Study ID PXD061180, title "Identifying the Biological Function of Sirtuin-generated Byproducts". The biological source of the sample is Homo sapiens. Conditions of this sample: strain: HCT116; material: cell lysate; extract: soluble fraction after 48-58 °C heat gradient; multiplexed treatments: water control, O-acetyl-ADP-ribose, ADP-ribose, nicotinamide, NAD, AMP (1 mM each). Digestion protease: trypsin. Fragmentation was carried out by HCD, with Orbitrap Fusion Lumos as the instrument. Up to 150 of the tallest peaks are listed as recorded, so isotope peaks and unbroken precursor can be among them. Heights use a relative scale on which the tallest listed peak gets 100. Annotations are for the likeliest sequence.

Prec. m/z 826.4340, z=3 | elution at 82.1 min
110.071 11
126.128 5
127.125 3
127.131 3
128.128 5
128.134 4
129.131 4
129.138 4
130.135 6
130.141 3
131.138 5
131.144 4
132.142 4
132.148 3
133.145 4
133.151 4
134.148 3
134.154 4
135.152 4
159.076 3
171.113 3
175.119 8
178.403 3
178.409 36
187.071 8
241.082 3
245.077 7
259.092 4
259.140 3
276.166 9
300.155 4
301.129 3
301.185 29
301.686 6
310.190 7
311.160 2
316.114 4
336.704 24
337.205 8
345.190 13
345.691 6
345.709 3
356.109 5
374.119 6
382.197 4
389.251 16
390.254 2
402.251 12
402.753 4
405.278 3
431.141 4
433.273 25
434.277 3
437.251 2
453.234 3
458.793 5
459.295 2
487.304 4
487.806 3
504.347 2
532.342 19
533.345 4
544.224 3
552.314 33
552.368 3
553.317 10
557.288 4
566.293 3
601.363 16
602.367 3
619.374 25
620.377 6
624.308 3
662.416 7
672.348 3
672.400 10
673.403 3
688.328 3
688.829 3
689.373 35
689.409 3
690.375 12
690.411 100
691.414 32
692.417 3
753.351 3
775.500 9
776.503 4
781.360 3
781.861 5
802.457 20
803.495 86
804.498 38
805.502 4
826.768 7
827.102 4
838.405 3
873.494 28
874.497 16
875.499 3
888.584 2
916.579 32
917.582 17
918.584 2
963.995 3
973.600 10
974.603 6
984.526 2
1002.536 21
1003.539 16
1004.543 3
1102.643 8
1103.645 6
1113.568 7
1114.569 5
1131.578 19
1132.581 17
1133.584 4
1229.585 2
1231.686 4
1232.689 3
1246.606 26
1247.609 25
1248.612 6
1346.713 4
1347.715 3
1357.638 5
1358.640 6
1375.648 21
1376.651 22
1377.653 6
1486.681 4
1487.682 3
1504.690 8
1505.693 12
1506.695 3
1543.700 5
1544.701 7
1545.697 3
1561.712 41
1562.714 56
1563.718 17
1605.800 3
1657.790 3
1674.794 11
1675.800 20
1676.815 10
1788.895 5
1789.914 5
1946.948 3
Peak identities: 110.071 is imm. H, 126.128 is reporter, 127.125 is reporter, 127.131 is reporter, 128.128 is reporter, 128.134 is reporter, 129.131 is reporter, 129.138 is reporter, 130.135 is reporter, 130.141 is reporter, 131.138 is reporter, 131.144 is reporter, 132.142 is reporter, 132.148 is reporter, 133.145 is reporter, 133.151 is reporter, 134.148 is reporter, 134.154 is reporter, 135.152 is reporter, 159.076 is internal-SA, 171.113 is internal-LG, 175.119 is y1, 187.071 is internal-GE, 241.082 is internal-EE-H2O, 245.077 is internal-ED, 259.092 is internal-EE, 259.140 is y2-NH3, 276.166 is y2, 300.155 is internal-LGE, 301.129 is internal-HY, 316.114 is internal-GEE, 345.190 is y5++, 345.691 is y5++ M+1, 356.109 is internal-EED-H2O, 374.119 is internal-EED, 389.251 is y3, 390.254 is y3 M+1, 405.278 is a1, 431.141 is internal-GEED, 433.273 is b1, 434.277 is b1 M+1, 437.251 is y7++, 504.347 is a2, 532.342 is b2, 533.345 is b2 M+1, 552.314 is y4, 553.317 is y4 M+1, 557.288 is y9-H2O++, 566.293 is y9++, 601.363 is b3-H2O, 602.367 is b3-H2O M+1, 619.374 is b3, 620.377 is b3 M+1, 662.416 is a4, 672.348 is y5-NH3, 672.400 is b4-H2O, 673.403 is b4-H2O M+1, 688.328 is y11++, 688.829 is y11++ M+1, 689.373 is y5, 690.375 is y5 M+1, 690.411 is b4, 691.414 is b4 M+1, 692.417 is b4 M+2, 775.500 is a5, 776.503 is a5 M+1, 781.360 is y13++, 781.861 is y13++ M+1, 802.457 is y6, 803.495 is b5, 804.498 is b5 M+1, 805.502 is b5 M+2, 873.494 is y7, 874.497 is y7 M+1, 875.499 is y7 M+2, 888.584 is a6, 916.579 is b6, 917.582 is b6 M+1, 918.584 is b6 M+2, 973.600 is b7, 974.603 is b7 M+1, 984.526 is y8-H2O, 1002.536 is y8, 1003.539 is y8 M+1, 1004.543 is y8 M+2, 1102.643 is b8, 1103.645 is b8 M+1, 1113.568 is y9-H2O, 1114.569 is y9-H2O M+1, 1131.578 is y9, 1132.581 is y9 M+1, 1133.584 is y9 M+2, 1229.585 is y10-NH3, 1231.686 is b9, 1232.689 is b9 M+1, 1246.606 is y10, 1247.609 is y10 M+1, 1248.612 is y10 M+2, 1346.713 is b10, 1347.715 is b10 M+1, 1357.638 is y11-H2O, 1358.640 is y11-H2O M+1, 1375.648 is y11, 1376.651 is y11 M+1, 1377.653 is y11 M+2, 1486.681 is y12-H2O, 1487.682 is y12-H2O M+1, 1504.690 is y12, 1505.693 is y12 M+1, 1506.695 is y12 M+2, 1543.700 is y13-H2O, 1544.701 is y13-H2O M+1, 1545.697 is y13-H2O M+2, 1561.712 is y13, 1562.714 is y13 M+1, 1563.718 is y13 M+2, 1674.794 is y14, 1675.800 is y14 M+1, 1676.815 is y14 M+2
Peptide call: (tmtpro)-QVSALLGEEDEEALHYLTR 99%
Theoretical neutral mass: 2476.2770 Da
Precursor mass error: +1.3 ppm
From protein: Protein SET (SET, Q01105)
Neutral mass: 2476.280 Da
Stretches of unproven order: none